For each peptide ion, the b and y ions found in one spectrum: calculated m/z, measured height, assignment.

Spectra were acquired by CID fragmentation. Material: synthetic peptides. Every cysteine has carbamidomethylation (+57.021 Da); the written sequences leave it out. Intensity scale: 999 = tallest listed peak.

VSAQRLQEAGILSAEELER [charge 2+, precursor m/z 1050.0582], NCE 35
m=304.162;h=20 <y2>
m=386.203;h=10 <b4>
m=417.246;h=200 <y3>
m=520.778;h=50 <b10 2+>
m=530.288;h=50 <y9 2+>
m=542.305;h=150 <b5>
m=546.288;h=310 <y4>
m=577.320;h=20 <b11 2+>
m=594.317;h=10 <y11 2+>
m=633.862;h=10 <b12 2+>
m=655.389;h=80 <b6>
m=658.838;h=30 <y12 2+>
m=675.331;h=60 <y5>
m=677.378;h=10 <b13 2+>
m=712.896;h=10 <b14 2+>
m=746.368;h=150 <y6>
m=783.447;h=150 <b7>
m=833.400;h=360 <y7>
m=857.460;h=90 <y15 2+>
m=912.490;h=769 <b8>
m=921.489;h=20 <y16 2+>
m=946.484;h=360 <y8>
m=957.008;h=210 <y17 2+>
m=963.002;h=20 <b18 2+>
m=983.527;h=150 <b9>
m=1000.524;h=30 <y18 2+>
m=1059.568;h=80 <y9>
m=1116.589;h=460 <y10>
m=1153.632;h=270 <b11>
m=1187.627;h=999 <y11>
m=1266.716;h=260 <b12>
m=1316.669;h=260 <y12>
m=1353.749;h=90 <b13>
m=1424.786;h=120 <b14>
m=1444.728;h=200 <y13>
m=1553.828;h=410 <b15>
m=1557.812;h=380 <y14>
m=1682.871;h=250 <b16>
m=1795.955;h=60 <b17>
m=1924.997;h=340 <b18>

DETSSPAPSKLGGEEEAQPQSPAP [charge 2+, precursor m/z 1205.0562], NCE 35
m=371.193;h=100 <y4>
m=499.251;h=40 <y5>
m=596.304;h=739 <y6>
m=688.278;h=50 <b7>
m=724.362;h=110 <y7>
m=743.339;h=20 <b15 2+>
m=795.400;h=30 <y8>
m=812.894;h=20 <y16 2+>
m=843.379;h=20 <b17 2+>
m=861.421;h=40 <y17 2+>
m=896.939;h=10 <y18 2+>
m=907.408;h=10 <b18 2+>
m=924.442;h=60 <y9>
m=945.466;h=160 <y19 2+>
m=988.982;h=80 <y20 2+>
m=1000.458;h=60 <b10>
m=1019.964;h=10 <b20 2+>
m=1032.498;h=80 <y21 2+>
m=1053.485;h=30 <y10>
m=1063.480;h=210 <b21 2+>
m=1083.021;h=40 <y22 2+>
m=1112.006;h=10 <b22 2+>
m=1113.542;h=60 <b11>
m=1147.543;h=599 <y23 2+>
m=1170.564;h=80 <b12>
m=1182.527;h=110 <y11>
m=1239.549;h=30 <y12>
m=1296.570;h=50 <y13>
m=1356.628;h=80 <b14>
m=1409.654;h=30 <y14>
m=1485.670;h=60 <b15>
m=1614.713;h=50 <b16>
m=1624.781;h=10 <y16>
m=1685.750;h=130 <b17>
m=1721.834;h=70 <y17>
m=1813.809;h=999 <b18>

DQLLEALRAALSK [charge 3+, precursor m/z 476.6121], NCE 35
m=244.093;h=120 <b2>
m=245.155;h=10 <y5 2+>
m=357.177;h=50 <b3>
m=379.748;h=10 <y7 2+>
m=415.266;h=50 <y8 2+>
m=479.788;h=20 <y9 2+>
m=536.330;h=470 <y10 2+>
m=592.872;h=999 <y11 2+>